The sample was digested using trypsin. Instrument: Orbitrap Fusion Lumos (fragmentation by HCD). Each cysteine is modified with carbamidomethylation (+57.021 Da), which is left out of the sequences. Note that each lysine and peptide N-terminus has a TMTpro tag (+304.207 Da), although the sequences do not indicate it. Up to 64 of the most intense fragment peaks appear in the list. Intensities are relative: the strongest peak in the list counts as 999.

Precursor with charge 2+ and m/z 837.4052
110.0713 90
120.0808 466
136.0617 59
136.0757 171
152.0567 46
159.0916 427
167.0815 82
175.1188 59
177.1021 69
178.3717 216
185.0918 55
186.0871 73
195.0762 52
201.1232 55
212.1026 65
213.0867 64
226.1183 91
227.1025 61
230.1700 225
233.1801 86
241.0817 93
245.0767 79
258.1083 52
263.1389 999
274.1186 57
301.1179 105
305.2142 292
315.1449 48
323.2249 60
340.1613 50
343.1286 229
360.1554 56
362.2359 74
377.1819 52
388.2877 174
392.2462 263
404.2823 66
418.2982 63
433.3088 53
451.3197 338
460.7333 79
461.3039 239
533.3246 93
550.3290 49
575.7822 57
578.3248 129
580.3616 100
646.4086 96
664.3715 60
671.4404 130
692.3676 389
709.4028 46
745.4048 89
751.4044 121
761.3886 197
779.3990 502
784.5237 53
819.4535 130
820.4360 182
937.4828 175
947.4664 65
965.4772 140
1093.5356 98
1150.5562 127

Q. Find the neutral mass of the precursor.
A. 1672.796 Da, found by subtracting 1.00728 from the m/z and multiplying the difference by 2.

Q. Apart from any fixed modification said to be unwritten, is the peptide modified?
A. None to report.

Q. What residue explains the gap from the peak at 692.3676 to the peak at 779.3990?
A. A residue mass of 87.0320, that of serine (S), matches the observed gap of 87.0314.

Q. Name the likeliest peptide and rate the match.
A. SWNSWQGFNPF
Certainty: firm
Close rivals: none close

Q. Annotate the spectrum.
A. 120.0808 -> immonium F, 159.0916 -> immonium W, 186.0871 -> QG internal, 212.1026 -> NP internal, 263.1389 -> y2, 274.1186 -> SW internal, 305.2142 -> cleaved tag, 315.1449 -> WQ internal, 360.1554 -> y3-NH3, 377.1819 -> y3, 392.2462 -> b1, 550.3290 -> a2, 578.3248 -> b2, 664.3715 -> a3, 692.3676 -> b3, 751.4044 -> a4, 761.3886 -> b4-H2O, 779.3990 -> b4, 937.4828 -> a5, 947.4664 -> b5-H2O, 965.4772 -> b5, 1093.5356 -> b6, 1150.5562 -> b7

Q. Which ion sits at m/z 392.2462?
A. The peak at m/z 392.2462 is the ion b1, which here means the first residue (S), charge 1+.

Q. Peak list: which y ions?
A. y2 and y3.

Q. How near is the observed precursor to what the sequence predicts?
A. Using the theoretical m/z of 837.4052, one obtains an error of 0.0 ppm.

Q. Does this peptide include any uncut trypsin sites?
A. Missed cleavages: none.